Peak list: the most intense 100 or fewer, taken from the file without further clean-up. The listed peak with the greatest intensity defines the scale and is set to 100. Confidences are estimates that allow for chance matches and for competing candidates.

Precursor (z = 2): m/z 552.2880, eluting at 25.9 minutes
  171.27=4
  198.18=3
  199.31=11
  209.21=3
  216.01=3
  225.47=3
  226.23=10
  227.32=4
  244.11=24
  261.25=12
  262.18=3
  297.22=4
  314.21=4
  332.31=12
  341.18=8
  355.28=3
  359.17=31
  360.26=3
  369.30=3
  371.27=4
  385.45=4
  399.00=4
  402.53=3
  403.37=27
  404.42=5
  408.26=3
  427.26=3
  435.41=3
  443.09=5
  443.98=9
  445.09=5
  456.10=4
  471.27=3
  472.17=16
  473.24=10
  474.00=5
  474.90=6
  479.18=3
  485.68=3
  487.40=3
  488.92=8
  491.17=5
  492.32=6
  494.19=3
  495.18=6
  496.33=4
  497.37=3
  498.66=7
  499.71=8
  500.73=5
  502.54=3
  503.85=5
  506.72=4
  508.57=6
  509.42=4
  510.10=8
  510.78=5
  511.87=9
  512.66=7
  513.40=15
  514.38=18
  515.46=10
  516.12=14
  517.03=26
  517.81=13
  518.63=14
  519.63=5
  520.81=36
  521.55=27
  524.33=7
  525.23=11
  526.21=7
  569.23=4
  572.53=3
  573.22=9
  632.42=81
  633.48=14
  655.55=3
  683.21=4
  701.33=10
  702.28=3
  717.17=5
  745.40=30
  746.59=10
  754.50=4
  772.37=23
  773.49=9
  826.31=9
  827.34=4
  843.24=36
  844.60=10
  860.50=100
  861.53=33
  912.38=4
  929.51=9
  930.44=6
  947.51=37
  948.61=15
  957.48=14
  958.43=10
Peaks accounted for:
y2 +NK	261.25
y3 +A	332.31
y4 +A	403.37
y6 +TQ	632.42
y7 +L	745.40
y8 +D	860.50
y9 +S	947.51
b2 +[Carbamidomethyl]-VS	244.11
b3 +D	359.17
b4 +L	472.17
b5 +T	573.22
b6 +Q	701.33
b7 +A	772.37
b9 +AN	957.48
y3-H2O	314.21
b2-H2O	226.23
b3-H2O	341.18
y9-H2O or a9	929.51
b3 13C	360.26
y4 13C	404.42
y6 13C	633.48
b6 13C	702.28
y7 13C	746.59
b7 13C	773.49
y8 13C	861.53
y9 13C	948.61
b9 13C	958.43
Candidate peptides: {"[Carbamidomethyl]-VSDLTQAANK": "90%"}
Modified residues: carbamidomethylation on the N-terminus
Elemental formula: C45H78N14O18
Monoisotopic mass: 1102.5619 Da
Precursor mass error: -0.4 ppm
Protein: Desmin (Des, P31001)
Position in protein: 299-308
Taxon: Mus musculus
Precursor neutral mass: 1102.561 Da
Order taken from the database: none

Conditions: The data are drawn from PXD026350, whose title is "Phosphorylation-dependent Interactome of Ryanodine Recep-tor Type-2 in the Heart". The biological material was derived from Mus musculus. The study maps proteins that bind the cardiac ryanodine receptor RyR2 in mouse ventricles and asks how phosphorylation at serine 2814 changes these interactions. Wild-type ventricular lysates were pulled down with anti-RyR2 antibody, IgG isotype control or beads only. Parallel anti-RyR2 pull-downs were done from wild-type, S2814A (non-phosphorylatable) and S2814D (phosphomimetic) knock-in mice. The sample: material: heart ventricle lysate; treatment: no antibody (beads only). enzyme=trypsin. Run on LTQ Orbitrap Discovery, fragmented with CID. Fragment masses are of low resolution, good to about 0.5 m/z.